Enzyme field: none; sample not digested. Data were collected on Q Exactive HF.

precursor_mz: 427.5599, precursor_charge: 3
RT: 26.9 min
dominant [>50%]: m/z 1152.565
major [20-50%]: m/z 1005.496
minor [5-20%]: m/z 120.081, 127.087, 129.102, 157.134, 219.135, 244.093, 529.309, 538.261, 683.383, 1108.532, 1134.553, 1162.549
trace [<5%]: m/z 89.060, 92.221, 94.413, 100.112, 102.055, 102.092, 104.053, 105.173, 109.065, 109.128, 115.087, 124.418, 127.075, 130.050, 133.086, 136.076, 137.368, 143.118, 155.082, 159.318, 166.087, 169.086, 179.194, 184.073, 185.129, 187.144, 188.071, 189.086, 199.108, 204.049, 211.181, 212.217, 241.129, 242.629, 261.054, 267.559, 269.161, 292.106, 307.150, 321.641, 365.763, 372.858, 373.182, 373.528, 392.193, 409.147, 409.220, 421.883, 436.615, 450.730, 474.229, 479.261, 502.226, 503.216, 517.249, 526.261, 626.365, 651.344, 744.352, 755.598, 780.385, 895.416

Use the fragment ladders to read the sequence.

In neutral form, the 3+ precursor at m/z 427.5599 has a mass of 1279.658 Da.

Beginning at water plus a proton (19.018), read the y ions from the C-terminus:
y1 166.087: +147.069 = F
y3 409.220: +243.133 = perhaps D + K, or R + S (order unknown)
y4 538.261: +129.041 = E
y5 651.344: +113.083 = L/I
y6 780.385: +129.041 = E
y7 895.416: +115.031 = D
y9 1152.565: +257.149 = perhaps E + K, or R + T (order unknown)
The whole peptide (MH+) lies 128.10 above the last y ion, matching K

Combined: K[gap 257.149]DELE[gap 243.133]F. These steps give only the mass of each gap. L = Leu or Ile.

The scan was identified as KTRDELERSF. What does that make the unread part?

TR accounts for the 257.149 gap (calc. 257.149).
RS accounts for the 243.133 gap (calc. 243.133).
The whole peptide comes to 1279.652 Da, against 1279.658 measured.

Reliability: confident, 99%
Annotation:
  102.055 imm(E)
  120.081 imm(F)
  166.087 y1+
  242.629 b4-NH3++
  307.150 b5-NH3++
  373.182 int. TRD
  392.193 y3-NH3+
  409.220 y3+
  421.883 p-NH3+++
  502.226 int. TRDE
  526.261 y8++
  538.261 y4+
  651.344 y5+
  780.385 y6+
  895.416 y7+
  1134.553 y9-H2O+
  1152.565 y9+